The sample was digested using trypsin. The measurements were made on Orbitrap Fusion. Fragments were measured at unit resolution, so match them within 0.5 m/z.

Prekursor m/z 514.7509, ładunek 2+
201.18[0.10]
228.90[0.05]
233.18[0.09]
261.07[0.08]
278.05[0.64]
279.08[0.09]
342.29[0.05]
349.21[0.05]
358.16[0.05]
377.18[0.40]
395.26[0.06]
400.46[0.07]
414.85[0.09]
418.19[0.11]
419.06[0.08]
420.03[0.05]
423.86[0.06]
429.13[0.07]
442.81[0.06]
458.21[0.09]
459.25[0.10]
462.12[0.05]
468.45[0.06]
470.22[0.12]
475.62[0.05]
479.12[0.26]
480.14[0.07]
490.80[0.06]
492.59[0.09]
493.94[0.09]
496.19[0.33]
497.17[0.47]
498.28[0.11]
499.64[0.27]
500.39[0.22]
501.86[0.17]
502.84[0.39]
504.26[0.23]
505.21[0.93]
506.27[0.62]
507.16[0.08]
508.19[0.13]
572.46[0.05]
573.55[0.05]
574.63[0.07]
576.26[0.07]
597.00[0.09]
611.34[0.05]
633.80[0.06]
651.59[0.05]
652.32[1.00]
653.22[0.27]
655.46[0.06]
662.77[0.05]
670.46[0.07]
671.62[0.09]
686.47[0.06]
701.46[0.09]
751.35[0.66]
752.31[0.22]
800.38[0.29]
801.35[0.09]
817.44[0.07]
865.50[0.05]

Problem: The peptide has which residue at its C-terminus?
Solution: It is arginine (R).

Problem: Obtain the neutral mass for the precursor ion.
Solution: Take the m/z, subtract 1.00728, multiply what remains by 2, and you get 1027.487 Da.

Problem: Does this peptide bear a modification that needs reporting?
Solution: Negative.

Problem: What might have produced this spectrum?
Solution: YNVFSWGR
Estimated confidence: 0.99

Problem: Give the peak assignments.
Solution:
b2-NH3+ 261.07
b2+ 278.05
a3+ 349.21
b3+ 377.18
y3+ 418.19
y4+ 505.21
b5+ 611.34
y5+ 652.32
y5+ M+1 653.22
y6+ 751.35
y6+ M+1 752.31
y7+ 865.50

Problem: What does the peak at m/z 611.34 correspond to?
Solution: It is b5+ at m/z 611.34: the first 5 residues (YNVFS), charge 1+.

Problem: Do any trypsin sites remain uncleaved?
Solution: There are none.

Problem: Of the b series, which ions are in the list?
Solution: b2, b3 and b5.